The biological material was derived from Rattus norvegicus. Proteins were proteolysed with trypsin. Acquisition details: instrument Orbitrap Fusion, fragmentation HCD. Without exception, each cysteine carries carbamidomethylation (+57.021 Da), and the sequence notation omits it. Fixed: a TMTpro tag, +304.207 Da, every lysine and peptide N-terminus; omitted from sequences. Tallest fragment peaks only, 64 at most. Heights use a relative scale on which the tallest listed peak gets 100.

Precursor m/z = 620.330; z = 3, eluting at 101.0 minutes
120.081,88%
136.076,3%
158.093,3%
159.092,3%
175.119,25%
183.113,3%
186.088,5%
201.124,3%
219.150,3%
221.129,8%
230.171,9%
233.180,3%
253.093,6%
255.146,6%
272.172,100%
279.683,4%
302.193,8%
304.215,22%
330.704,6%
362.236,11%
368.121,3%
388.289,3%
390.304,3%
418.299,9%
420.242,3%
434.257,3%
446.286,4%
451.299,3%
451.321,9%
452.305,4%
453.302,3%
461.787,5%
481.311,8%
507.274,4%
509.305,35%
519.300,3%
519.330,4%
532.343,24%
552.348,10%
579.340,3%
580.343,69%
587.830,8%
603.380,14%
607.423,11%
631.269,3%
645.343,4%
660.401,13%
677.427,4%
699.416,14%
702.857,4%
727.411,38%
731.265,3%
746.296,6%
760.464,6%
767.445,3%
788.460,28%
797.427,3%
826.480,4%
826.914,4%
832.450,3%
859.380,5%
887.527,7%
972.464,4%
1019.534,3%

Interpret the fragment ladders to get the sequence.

The 3+ precursor ion, m/z 620.330, has neutral mass 1857.968 Da.

From a start of water plus a proton (19.018), the y ions read from the C-terminal end:
y1 175.119: +156.101 = R
y2 272.172: +97.053 = P
y ion 631.269: +359.097 = an unassigned stretch
y ion 746.296: +115.027 = D
y ion 859.380: +113.084 = L/I
y ion 972.464: +113.084 = L/I
From the end of the y ladder to the whole peptide (MH+): 886.51 = an unassigned stretch

b ladder, read from the N-terminal end, beginning with a proton (1.007):
b1 418.299: +417.292 = L/I with the terminal +304.21
b2 532.343: +114.044 = N
b3 603.380: +71.037 = A
b4 660.401: +57.021 = G
b5 788.460: +128.059 = Q
b6 887.527: +99.067 = V

Combined: LNAGQVLLD[359.097]PR. These steps give only the mass of each gap. Leu and Ile weigh the same, so both are written L.

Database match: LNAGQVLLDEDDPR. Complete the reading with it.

359.097: EDD, 359.096 by calculation
Whole peptide: calculated 1857.976 Da, measured 1857.968.

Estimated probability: 90%
Peak annotations: {"y1-17": 158.093, "y1": 175.119, "y2-17": 255.146, "y2": 272.172, "a1": 390.304, "b1": 418.299, "b2": 532.343, "b3": 603.380, "y5": 631.269, "b4": 660.401, "y6": 746.296, "a5": 760.464, "b5": 788.460, "y7": 859.380, "b6": 887.527, "y8": 972.464}